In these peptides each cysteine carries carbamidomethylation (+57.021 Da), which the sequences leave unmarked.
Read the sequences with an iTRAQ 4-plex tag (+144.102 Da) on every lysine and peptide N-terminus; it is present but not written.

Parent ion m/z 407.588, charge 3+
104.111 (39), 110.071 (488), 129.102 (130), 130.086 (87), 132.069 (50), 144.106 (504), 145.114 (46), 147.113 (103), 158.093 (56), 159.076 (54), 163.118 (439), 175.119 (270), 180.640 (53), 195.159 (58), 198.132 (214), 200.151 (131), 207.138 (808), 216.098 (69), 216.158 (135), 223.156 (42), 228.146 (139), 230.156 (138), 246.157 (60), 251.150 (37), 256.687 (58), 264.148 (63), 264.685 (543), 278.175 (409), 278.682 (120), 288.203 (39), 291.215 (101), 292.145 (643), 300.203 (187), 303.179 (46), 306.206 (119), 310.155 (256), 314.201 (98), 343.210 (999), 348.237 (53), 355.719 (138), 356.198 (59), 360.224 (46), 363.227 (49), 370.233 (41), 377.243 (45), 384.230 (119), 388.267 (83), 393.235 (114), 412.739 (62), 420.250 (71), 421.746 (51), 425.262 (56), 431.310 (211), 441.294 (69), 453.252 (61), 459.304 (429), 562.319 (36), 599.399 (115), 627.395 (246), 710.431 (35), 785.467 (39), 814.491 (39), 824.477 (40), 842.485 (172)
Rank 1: KLEHHLR (0.90)
Mods: only the fixed ones; Formula: C49[13C]6H93N17[15N]2O12; Matched intensity: 9%; Backbone bonds with an ion: 4 of 6; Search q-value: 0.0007; Order not fixed by the main ion series: K1-E3
Fragment assignments: imm H = 110.071 | y1 = 175.119 | y3 = 425.262 | y1-NH3 = 158.093 | y2 = 288.203 | y4 = 562.319

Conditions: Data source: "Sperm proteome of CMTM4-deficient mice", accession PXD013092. Origin (species): Mus musculus. Sample details: material: sperm; itraq mix: Cmtm4 knockout and wild type. The proteins were cleaved with trypsin. The instrument in this experiment was Q Exactive.